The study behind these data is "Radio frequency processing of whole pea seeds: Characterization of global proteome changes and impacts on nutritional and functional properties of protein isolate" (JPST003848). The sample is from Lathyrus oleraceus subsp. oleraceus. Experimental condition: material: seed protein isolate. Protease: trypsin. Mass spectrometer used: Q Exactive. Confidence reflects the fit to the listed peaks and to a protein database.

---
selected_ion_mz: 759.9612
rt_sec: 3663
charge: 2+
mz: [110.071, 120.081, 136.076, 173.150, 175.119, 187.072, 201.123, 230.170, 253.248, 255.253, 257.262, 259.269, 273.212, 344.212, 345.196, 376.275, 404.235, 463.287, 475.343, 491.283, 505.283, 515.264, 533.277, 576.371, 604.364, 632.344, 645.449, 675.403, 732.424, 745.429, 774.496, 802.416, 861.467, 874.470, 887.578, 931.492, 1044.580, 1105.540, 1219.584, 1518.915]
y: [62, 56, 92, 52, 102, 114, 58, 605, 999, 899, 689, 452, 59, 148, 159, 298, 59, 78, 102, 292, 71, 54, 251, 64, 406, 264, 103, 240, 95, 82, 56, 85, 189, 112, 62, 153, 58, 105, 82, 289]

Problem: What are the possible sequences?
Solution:
- [TMT6plex]-DSTVLEGLVK[TMT6plex]: 99%

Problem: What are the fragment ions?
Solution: {"230.17": "tag ion", "376.28": "y1", "1518.92": "precursor", "632.34": "b4", "533.28": "b3", "345.20": "b1", "931.49": "b7", "874.47": "b6", "645.45": "y4", "475.34": "y2", "745.43": "b5", "505.28": "a3", "887.58": "y6", "404.24": "a2", "1044.58": "b8", "774.50": "y5", "515.26": "b3-H2O"}

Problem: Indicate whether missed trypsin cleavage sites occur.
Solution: None were missed.

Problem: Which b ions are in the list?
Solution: b1, b3, b4, b5, b6, b7 and b8.